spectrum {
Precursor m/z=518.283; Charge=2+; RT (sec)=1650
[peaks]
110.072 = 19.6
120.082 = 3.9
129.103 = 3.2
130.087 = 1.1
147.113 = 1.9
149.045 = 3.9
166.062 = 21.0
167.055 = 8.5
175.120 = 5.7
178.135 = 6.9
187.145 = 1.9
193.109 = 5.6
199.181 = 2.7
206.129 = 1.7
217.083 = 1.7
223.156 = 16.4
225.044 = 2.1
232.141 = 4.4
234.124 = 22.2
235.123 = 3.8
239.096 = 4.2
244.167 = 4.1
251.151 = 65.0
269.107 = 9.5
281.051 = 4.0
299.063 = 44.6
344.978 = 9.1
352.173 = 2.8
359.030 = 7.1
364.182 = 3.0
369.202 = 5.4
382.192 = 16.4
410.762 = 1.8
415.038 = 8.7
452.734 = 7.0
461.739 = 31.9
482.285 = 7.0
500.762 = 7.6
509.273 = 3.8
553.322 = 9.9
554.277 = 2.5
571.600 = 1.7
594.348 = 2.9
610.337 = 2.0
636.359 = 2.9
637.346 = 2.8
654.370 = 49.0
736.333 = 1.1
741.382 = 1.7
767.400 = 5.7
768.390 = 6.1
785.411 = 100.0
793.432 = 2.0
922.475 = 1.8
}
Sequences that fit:
1) LHMTALHGR: 0.99
Modifications: none
Formula: C44H74N16O11S
Explained intensity: 66%
Bond coverage: 8 of 8
Source protein: Serine/threonine-protein phosphatase 6 regulatory ankyrin repeat subunit A (ANKRD28, O15084)
Protein positions: 310-318
Stretches of unproven order: none
Fragment annotation: y7 at 785.41; b2 at 251.15; y6 at 654.37; y8 2+ at 461.74; H immonium at 110.07; b3 at 382.19; a2 at 223.16; y5 at 553.32; internal-HM at 269.11; y8-H2O 2+ at 452.73; y4 at 482.29; y7-NH3 at 768.39; y1 at 175.12; y7-H2O at 767.40; y3 at 369.20; y2 at 232.14; precursor-H2O 2+ at 509.27; b3-H2O at 364.18; y6-H2O at 636.36; y6-NH3 at 637.35; y3-NH3 at 352.17; b5 at 554.28; y8 at 922.48

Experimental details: Source organism: Homo sapiens. Fragmentation mode: HCD.